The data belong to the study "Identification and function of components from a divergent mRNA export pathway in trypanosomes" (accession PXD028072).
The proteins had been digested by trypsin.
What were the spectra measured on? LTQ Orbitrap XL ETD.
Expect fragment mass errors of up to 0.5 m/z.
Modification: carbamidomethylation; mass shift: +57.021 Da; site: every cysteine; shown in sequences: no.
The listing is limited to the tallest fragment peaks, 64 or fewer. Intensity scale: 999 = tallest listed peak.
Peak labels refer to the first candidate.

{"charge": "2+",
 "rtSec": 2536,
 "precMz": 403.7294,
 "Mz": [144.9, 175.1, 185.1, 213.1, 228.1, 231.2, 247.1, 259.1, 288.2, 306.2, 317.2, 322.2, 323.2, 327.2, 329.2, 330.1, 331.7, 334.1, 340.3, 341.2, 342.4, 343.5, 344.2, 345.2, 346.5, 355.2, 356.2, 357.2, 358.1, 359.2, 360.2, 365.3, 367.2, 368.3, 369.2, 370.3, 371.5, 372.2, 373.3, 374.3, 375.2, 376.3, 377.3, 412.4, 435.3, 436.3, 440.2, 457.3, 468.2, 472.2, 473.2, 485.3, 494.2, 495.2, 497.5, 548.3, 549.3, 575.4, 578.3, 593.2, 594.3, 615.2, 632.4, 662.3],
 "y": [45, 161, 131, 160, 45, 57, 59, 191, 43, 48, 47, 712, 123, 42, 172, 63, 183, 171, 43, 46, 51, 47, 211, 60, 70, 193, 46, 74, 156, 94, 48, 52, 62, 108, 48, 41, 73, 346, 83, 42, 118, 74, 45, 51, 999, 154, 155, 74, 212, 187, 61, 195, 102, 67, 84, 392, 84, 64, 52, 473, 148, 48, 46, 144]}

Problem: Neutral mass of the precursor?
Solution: A neutral mass of 805.444 Da follows from (m/z − 1.00728) × 2.

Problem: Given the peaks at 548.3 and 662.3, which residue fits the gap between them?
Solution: The two peaks differ by 114.0; this matches asparagine (N), residue mass 114.0.

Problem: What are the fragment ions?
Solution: {"175.1": "y1", "322.2": "y2", "435.3": "y3", "548.3": "y4", "662.3": "y5", "331.7": "y5 2+", "144.9": "b2", "259.1": "b3", "372.2": "b4", "485.3": "b5", "632.4": "b6", "355.2": "b4-NH3", "468.2": "b5-NH3", "615.2": "b6-NH3", "231.2": "a3", "344.2": "a4", "356.2": "b4-NH3 13C", "373.3": "b4 13C", "436.3": "y3 13C", "549.3": "y4 13C"}

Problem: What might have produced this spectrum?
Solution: SGNLIFR, very high, 99%

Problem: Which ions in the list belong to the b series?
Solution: b2, b3, b4, b5 and b6.

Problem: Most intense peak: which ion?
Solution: That's y3 at m/z 435.3, in other words the last 3 residues (IFR), charge 1+.